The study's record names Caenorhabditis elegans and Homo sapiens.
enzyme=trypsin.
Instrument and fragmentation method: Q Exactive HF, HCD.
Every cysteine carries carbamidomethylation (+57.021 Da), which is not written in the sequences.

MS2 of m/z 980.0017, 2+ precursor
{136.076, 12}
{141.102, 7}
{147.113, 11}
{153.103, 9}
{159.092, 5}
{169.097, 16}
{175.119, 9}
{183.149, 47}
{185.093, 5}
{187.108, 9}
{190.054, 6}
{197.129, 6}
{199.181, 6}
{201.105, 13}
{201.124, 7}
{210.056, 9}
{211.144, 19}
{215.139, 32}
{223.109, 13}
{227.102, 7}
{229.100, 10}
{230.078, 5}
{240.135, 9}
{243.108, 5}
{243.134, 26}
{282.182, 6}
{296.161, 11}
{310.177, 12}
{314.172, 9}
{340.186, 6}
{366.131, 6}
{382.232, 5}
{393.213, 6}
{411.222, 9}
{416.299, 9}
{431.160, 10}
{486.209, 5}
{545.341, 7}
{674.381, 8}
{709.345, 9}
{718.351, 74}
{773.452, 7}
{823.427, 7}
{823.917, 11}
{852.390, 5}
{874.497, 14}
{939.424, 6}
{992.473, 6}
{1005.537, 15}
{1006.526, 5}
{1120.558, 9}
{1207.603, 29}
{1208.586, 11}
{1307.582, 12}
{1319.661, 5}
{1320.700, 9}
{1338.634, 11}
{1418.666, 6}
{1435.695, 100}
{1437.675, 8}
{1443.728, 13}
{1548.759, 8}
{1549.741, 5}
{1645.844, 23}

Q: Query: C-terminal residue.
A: K = lysine.

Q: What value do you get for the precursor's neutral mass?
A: Neutral mass: 1957.989 Da; formula: (m/z − 1.00728) × 2.

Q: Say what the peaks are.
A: 141.102 = int AP-CO, 147.113 = y1, 169.097 = int AP, 183.149 = int PL-CO, 201.105 = int PM-CO, 201.124 = int TV, 211.144 = int PL, 215.139 = a2, 229.100 = int PM, 243.134 = b2, 282.182 = int LAP, 296.161 = b3-H2O, 314.172 = b3, 393.213 = b4-H2O, 411.222 = b4, 416.299 = y3, 431.160 = int PMSD, 545.341 = y4, 674.381 = y5, 709.345 = y12-H2O(2+), 718.351 = y12(2+), 773.452 = y6, 823.427 = y14(2+), 874.497 = y7, 1005.537 = y8, 1120.558 = y9, 1207.603 = y10, 1338.634 = y11, 1418.666 = y12-NH3, 1435.695 = y12, 1548.759 = y13, 1645.844 = y14

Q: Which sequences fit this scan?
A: ELAPLPMSDMTVEELRK (confident, 99%)